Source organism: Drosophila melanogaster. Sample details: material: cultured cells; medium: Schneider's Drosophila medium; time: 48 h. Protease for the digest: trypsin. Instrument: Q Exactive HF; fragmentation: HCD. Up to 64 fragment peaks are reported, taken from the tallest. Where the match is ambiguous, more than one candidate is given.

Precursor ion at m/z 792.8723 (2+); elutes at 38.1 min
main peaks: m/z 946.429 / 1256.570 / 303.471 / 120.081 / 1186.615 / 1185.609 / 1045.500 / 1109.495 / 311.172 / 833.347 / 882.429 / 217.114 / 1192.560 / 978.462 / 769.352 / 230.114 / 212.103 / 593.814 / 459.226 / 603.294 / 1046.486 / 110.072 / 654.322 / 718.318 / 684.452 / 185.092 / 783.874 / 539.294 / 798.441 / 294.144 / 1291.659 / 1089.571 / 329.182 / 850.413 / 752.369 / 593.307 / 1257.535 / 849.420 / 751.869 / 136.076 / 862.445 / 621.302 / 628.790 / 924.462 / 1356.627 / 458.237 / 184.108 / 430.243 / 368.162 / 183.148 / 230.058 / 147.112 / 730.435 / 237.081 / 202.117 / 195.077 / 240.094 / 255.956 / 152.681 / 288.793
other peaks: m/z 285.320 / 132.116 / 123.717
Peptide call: QTVFYLDDHM[+15.9949]TAK
Assignment confidence: firm
PTMs: oxidation on M10
Theoretical neutral mass: 1583.7290 Da
Precursor mass error: +0.7 ppm
Backbone bonds with an ion: 8 of 12
Measured neutral mass: 1583.730 Da
Peak labels: [(147.11, "y1 +K"), (603.29, "y5"), (718.32, "y6 +D"), (833.35, "y7 +D"), (946.43, "y8 +L"), (1109.50, "y9 +Y"), (1256.57, "y10 +F"), (628.79, "y10(2+)"), (230.11, "b2 +QT"), (329.18, "b3 +V"), (539.29, "y5-64"), (654.32, "y6-64"), (769.35, "y7-64"), (882.43, "y8-64"), (1045.50, "y9-64"), (1192.56, "y10-64"), (212.10, "b2-18"), (311.17, "b3-18"), (458.24, "b4-18"), (459.23, "b4-17"), (621.30, "b5-18"), (849.42, "b7-18"), (202.12, "a2"), (783.87, "precursor-18(2+)"), (110.07, "Imm-H"), (120.08, "Imm-F"), (136.08, "Imm-Y")]